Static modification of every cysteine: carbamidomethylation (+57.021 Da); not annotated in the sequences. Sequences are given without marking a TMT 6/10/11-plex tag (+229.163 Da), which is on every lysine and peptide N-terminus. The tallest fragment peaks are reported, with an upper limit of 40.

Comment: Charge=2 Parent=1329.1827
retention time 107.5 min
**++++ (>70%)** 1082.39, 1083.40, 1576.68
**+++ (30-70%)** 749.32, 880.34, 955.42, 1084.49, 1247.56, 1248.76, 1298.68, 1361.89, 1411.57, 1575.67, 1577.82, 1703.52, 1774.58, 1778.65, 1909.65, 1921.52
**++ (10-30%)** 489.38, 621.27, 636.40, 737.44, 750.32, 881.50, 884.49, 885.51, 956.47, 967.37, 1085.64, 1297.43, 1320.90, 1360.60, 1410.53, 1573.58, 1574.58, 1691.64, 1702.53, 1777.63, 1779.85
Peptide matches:
#1 DLYQMSDSQLYEAFTFLK | high, 99%
Chemical formula: C117[13C]8H187N23[15N]2O36S
Monoisotopic mass: 2656.3500 Da
Error: +0.3 ppm
Source protein: Dihydropyrimidinase-related protein 1 (Crmp1, P97427)
Protein positions: 172-189
Taxon: Mus musculus
Residues whose order the peaks leave open: D1-Y3, S8-Q9, L17-K18
Annotated peaks: y2+ (489.38), b3+ (621.27), y3+ (636.40), y4+ (737.44), b4+ (749.32), b4+ iso1 (750.32), b5+ (880.34), b5+ iso1 (881.50), y5+ (884.49), y5+ iso1 (885.51), y6+ (955.42), y6+ iso1 (956.47), b6+ (967.37), b7+ (1082.39), b7+ iso1 (1083.40), y8+ (1247.56), b9+ (1297.43), p-NH3++ (1320.90), y9+ (1360.60), b10+ (1410.53), b11+ (1573.58), y11+ (1575.67), b12+ (1702.53), y13+ (1777.63)

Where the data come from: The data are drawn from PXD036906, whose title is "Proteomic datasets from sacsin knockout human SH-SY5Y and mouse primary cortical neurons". The analysed material came from Mus musculus. Digestion protease: trypsin. Fragmentation type: CID. Fragments were measured at unit resolution, so match them within 0.5 m/z.